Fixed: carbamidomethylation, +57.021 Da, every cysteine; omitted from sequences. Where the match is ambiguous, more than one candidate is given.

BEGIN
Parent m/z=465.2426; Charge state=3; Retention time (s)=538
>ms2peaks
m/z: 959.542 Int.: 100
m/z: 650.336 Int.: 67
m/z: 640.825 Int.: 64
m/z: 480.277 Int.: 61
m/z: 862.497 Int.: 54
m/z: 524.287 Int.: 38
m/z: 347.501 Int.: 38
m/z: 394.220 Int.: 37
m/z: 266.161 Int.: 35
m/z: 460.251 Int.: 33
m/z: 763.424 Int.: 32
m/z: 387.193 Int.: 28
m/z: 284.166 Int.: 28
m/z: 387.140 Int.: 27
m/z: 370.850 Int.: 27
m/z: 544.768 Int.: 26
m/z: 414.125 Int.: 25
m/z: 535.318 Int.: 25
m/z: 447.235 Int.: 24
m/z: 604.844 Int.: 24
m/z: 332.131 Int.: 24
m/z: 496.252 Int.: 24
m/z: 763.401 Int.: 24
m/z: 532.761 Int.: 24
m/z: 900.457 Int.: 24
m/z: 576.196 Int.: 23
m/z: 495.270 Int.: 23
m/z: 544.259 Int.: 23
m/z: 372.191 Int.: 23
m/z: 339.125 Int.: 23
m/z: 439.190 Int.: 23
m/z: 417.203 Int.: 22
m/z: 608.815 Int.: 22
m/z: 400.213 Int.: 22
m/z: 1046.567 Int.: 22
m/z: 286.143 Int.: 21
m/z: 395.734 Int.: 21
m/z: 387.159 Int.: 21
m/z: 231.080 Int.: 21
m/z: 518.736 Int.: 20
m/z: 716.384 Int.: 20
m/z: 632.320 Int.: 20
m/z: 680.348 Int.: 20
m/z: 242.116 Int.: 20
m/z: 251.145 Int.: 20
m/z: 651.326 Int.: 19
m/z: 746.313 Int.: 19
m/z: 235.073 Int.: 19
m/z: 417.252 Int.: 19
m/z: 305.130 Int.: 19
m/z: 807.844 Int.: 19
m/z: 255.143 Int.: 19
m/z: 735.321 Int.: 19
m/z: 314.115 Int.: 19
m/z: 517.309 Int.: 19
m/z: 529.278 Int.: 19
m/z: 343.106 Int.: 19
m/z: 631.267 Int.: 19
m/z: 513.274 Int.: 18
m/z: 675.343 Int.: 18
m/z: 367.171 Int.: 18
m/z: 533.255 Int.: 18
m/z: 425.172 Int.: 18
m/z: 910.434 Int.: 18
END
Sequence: ISM[+15.9949]SPVLHTQHK
ID confidence: 99%
Modifications: oxidation on M3 | Chemical formula: C60H100N18O18S | Monoisotopic mass: 1392.7184 Da | Precursor error: -8.9 ppm | Explained intensity: 34% | From protein: Nuclear pore membrane glycoprotein 210 (Nup210, Q9QY81) | Taxon: Mus musculus | Neutral mass: 1392.706 Da
Peak labels: y2-H2O = 266.161, int(HTQ) = 367.171, y3-H2O = 394.220, y8++ = 480.277, y4-H2O = 495.270, y4-NH3 = 496.252, y4 = 513.274, y5-H2O = 632.320, y11++ = 640.825, y5 = 650.336, y6 = 763.424, y7 = 862.497, y8 = 959.542, y9 = 1046.567

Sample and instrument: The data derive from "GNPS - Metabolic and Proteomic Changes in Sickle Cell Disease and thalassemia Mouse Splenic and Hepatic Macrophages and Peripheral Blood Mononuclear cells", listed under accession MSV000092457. Sample: Mus musculus. Sample conditions: material: spleen macrophages; health: beta-thalassemia; genotype: Hbbth3/+ (heterozygous beta1/beta2 globin deletion). Proteins were cut into peptides with trypsin. Measurements were performed with timsTOF Pro 2 as the instrument.